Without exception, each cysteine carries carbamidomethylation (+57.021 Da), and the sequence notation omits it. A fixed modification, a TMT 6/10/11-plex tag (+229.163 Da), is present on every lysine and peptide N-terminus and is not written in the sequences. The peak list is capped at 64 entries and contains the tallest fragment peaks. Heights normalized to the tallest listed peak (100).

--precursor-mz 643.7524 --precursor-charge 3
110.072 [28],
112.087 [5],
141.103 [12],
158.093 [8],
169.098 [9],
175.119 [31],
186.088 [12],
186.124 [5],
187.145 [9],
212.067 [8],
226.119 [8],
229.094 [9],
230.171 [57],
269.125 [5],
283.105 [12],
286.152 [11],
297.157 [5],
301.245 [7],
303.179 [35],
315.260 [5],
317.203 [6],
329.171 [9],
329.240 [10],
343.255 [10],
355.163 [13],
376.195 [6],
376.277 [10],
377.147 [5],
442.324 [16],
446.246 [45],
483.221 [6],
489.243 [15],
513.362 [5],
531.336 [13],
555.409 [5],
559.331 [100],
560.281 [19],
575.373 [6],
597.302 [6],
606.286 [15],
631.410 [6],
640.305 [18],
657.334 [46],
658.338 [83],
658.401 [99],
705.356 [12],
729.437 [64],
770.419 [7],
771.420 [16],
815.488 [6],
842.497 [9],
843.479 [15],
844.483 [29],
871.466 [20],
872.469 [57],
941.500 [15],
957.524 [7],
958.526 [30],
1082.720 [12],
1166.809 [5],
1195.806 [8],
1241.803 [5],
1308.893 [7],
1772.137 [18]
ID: VISLNKQIAQK, 90%
Modifications: only the fixed ones | Molecular formula: C79[13C]12H160N19[15N]3O22 | Theoretical neutral mass: 1928.2391 Da | Cleavages seen: 5 of 10 | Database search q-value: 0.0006 | Protein match: Coiled-coil domain-containing protein 93 (CCDC93, Q567U6) | Residues: 319-329 | Taxon: Homo sapiens | Neutral mass: 1928.235 Da | Order not shown by the fragments: S3-Q7, A9-Q10
Ion assignments:
230.171 whole tag
442.324 b(2)
329.240 b(1)
376.277 y(1)
301.245 a(1)
575.373 y(3)
1241.803 b(7)

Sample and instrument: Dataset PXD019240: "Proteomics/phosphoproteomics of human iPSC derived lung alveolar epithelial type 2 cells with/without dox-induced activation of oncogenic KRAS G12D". This sample is of Homo sapiens origin. The peptides result from digestion with trypsin. Instrument used: Q Exactive HF-X. These are deconvoluted peaks, so an ion of higher charge, the precursor included, can appear at its 1+ m/z.